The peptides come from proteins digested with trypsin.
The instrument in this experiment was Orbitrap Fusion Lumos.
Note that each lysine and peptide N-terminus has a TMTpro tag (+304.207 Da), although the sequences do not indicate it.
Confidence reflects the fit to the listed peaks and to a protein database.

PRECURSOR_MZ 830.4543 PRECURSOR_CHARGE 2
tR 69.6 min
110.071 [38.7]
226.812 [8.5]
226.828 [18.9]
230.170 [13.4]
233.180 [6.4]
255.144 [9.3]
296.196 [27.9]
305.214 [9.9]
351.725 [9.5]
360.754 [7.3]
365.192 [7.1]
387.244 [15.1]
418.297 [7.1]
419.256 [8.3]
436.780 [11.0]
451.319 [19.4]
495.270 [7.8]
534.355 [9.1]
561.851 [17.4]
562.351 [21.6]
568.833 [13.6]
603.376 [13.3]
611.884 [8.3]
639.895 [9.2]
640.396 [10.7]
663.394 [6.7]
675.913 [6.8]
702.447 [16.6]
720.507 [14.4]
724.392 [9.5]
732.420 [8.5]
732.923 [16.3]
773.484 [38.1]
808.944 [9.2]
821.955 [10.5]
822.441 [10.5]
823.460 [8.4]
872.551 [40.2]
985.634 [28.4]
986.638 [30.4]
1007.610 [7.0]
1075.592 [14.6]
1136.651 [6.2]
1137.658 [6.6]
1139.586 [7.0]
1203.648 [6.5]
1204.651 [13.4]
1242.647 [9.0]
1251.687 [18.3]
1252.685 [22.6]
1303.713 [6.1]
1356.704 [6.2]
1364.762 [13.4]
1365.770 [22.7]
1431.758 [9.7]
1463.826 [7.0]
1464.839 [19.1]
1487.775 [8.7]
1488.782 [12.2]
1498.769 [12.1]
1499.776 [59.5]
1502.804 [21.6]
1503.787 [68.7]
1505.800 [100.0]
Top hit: NGTFVTTYLSPR
Posterior probability: 90%
PTMs: only the fixed ones; Chemical formula: C69[13C]7H119N17[15N]2O22; Calculated monoisotopic mass: 1658.8953 Da; Explained intensity: 5%; Bond coverage: 3 of 11; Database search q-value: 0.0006; Observed mass: 1658.894 Da; Residues whose order the peaks leave open: G2-F4, T6-R12
Explained peaks: 821.955 parent-NH3++ | 305.214 whole tag | 724.392 b4+ | 255.144 y2-NH3+ | 823.460 b5+ | 419.256 b1+
Apparently also in the isolation window: LAGGVAVIHVGAPSEVEM[Oxidation]K/3 at m/z 830.14, with 451.319 y1+ | 603.376 b4+ | 702.447 b5+ | 773.484 b6+ | 872.551 b7+ | 985.634 b8+ | 1139.586 y7+ | 1503.787 y11+